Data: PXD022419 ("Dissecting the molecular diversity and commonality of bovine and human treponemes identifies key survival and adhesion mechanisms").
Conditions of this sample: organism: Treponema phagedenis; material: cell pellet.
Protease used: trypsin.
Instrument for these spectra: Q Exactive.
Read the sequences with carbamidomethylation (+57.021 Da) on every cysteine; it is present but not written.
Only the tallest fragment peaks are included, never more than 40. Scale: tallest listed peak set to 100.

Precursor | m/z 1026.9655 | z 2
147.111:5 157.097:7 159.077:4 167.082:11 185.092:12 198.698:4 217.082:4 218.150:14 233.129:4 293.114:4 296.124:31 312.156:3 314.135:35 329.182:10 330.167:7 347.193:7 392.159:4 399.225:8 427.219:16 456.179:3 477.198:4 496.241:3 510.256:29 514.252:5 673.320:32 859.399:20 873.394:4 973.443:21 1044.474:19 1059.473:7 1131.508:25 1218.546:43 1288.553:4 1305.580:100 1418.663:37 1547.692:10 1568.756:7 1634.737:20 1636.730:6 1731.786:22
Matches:
1. SAYPSELSSSANWYYEAK | 0.99
Modifications: none; Theoretical neutral mass: 2051.9113 Da; Mass error: +2.5 ppm; Bond coverage: 16 of 17; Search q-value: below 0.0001; Protein match: Lipoprotein (FUT82_04450, A0A0B7GXS0)
Interpreted peaks: 147.11 y1, 157.10 internal-PS-CO, 159.08 b2, 167.08 internal-PS-H2O, 185.09 internal-PS, 217.08 internal-SE, 218.15 y2, 293.11 internal-YE, 296.12 internal-PSE-H2O, 314.14 internal-PSE, 329.18 y3-H2O, 330.17 y3-NH3, 347.19 y3, 427.22 internal-PSEL, 456.18 internal-YYE, 477.20 internal-YPSE, 510.26 y4, 514.25 internal-PSELS, 673.32 y5, 859.40 y6, 973.44 y7, 1044.47 y8, 1131.51 y9, 1218.55 y10, 1288.55 y11-NH3, 1305.58 y11, 1418.66 y12, 1547.69 y13, 1634.74 y14, 1731.79 y15